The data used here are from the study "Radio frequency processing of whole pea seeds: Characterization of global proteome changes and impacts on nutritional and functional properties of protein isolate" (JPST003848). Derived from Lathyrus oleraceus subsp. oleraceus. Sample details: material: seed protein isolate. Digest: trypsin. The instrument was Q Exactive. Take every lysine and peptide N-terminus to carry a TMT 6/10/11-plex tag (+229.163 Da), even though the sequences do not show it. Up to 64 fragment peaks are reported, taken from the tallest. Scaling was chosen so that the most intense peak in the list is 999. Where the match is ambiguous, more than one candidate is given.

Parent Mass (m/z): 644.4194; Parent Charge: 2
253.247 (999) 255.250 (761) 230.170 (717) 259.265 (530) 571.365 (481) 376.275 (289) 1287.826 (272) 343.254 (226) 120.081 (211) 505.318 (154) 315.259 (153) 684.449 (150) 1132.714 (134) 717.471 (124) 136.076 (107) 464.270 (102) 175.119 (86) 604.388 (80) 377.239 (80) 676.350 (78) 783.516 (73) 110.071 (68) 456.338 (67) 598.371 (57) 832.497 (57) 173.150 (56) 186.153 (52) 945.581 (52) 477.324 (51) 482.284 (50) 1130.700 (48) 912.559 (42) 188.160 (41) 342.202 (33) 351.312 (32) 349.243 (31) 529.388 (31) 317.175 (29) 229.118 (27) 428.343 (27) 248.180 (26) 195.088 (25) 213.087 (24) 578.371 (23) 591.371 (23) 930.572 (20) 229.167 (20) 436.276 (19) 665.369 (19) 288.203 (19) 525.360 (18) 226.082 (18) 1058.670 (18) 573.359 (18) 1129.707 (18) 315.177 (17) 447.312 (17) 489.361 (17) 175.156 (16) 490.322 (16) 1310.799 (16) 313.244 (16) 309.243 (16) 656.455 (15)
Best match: LLDLVEK
Confidence in the match: confident
Elemental formula: C54[13C]8H108N10[15N]2O16 | Share of listed intensity explained: 42% | Measured neutral mass: 1286.824 Da | Residues the ladder does not order: none
Interpreted peaks: whole tag = 230.17 | b3 = 571.37 | y1 = 376.28 | parent = 1287.83 | b1 = 343.25 | y2 = 505.32 | a1 = 315.26 | b4 = 684.45 | y4 = 717.47 | y3 = 604.39 | b5 = 783.52 | b2 = 456.34 | y5 = 832.50 | y6 = 945.58 | b6 = 912.56 | LDL internal = 342.20 | a2 = 428.34 | a4 = 656.46